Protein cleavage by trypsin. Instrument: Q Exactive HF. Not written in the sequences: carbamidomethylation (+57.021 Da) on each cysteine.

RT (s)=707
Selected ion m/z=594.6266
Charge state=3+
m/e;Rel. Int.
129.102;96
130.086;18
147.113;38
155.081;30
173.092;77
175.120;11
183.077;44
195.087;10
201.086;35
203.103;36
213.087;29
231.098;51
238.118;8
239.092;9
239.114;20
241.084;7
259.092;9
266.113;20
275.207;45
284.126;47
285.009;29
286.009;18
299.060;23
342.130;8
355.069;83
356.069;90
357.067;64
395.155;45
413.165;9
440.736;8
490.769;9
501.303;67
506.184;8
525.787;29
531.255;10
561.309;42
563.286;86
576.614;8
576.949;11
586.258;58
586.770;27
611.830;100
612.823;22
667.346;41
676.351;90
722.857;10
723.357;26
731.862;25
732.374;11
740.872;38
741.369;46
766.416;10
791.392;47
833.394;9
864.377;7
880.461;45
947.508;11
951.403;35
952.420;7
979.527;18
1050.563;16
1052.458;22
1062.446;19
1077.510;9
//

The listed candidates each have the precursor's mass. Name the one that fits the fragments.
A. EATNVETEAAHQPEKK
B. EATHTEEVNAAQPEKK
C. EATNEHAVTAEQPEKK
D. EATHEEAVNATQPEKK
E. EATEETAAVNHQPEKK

(E)
Ion matches (b and y): 7 for A, 6 for B, 6 for C, 7 for D and 15 for E.

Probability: 0.99
Annotated peaks:
611.830 y11(2+)
129.102 y1-18
676.351 y12(2+)
173.092 a2
501.303 y4
231.098 TE internal
791.392 y14(2+)
284.126 b3-18
741.369 y13(2+)+i
275.207 y2
880.461 y7
183.077 b2-18
561.309 y10(2+)
667.346 y12-18(2+)
740.872 y13(2+)
147.113 y1
203.103 TE-28 internal
201.086 b2
213.087 TE-18 internal
525.787 y9(2+)
731.862 y13-18(2+)
130.086 y1-17
979.527 y8
1050.563 y9
766.416 y6
259.092 EE internal
413.165 b4-18
440.736 y7(2+)